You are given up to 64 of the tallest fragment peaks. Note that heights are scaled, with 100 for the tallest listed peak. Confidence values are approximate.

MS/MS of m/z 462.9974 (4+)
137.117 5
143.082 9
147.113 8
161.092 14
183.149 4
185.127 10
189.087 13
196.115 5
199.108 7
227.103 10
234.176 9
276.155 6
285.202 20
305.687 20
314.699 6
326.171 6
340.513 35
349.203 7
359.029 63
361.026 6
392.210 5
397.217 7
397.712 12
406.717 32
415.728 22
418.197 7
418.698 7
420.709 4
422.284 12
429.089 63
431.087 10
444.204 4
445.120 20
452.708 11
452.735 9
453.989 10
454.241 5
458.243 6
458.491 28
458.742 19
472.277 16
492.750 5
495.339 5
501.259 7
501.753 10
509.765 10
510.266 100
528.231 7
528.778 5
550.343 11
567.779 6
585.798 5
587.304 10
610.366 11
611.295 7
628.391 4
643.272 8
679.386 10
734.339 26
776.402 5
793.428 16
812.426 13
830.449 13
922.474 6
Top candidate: K[Label:13C(6)15N(2)]R[Label:13C(6)15N(4)]PLDSDPENEQTK[Label:13C(6)15N(2)]R[Label:13C(6)15N(4)]
Estimated confidence: 0.99
Modifications: a heavy SILAC label on K1, a heavy SILAC label on R2, a heavy SILAC label on K14 and a heavy SILAC label on R15; Formula: C50[13C]24H125N13[15N]12O28; Mass error: +1.6 ppm; Intensity explained: 44%; Bond coverage: 9 of 14; Observed mass: 1847.960 Da
Peak labels:
y1 +R[Label:13C(6)15N(4)]: 185.127
y3 +TK[Label:13C(6)15N(2)]: 422.284
y4 +Q: 550.343
y5 +E: 679.386
y6 +N: 793.428
y6 2+: 397.217
y7 +E: 922.474
y8 2+ +P: 510.266
y8 3+: 340.513
y9 2+ +D: 567.779
y10 2+ +S: 611.295
b5: 628.391
b5 2+: 314.699
b7 +SD: 830.449
b7 2+: 415.728
b9 2+ +PE: 528.778
b10 2+ +N: 585.798
y6-NH3: 776.402
y7-H2O 2+: 452.735
y8-H2O 2+: 501.259
y8-NH3 2+: 501.753
prec-H2O 4+: 458.491
prec-NH3 4+: 458.742
int PE-CO: 199.108
int PE: 227.103
int PLD: 326.171
int PLDSD: 528.231

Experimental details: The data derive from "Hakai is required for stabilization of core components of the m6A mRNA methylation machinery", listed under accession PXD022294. Sample species: Drosophila melanogaster. Enzymatic digestion was performed using trypsin. Tandem mass spectra were obtained on Q Exactive Plus by means of HCD fragmentation.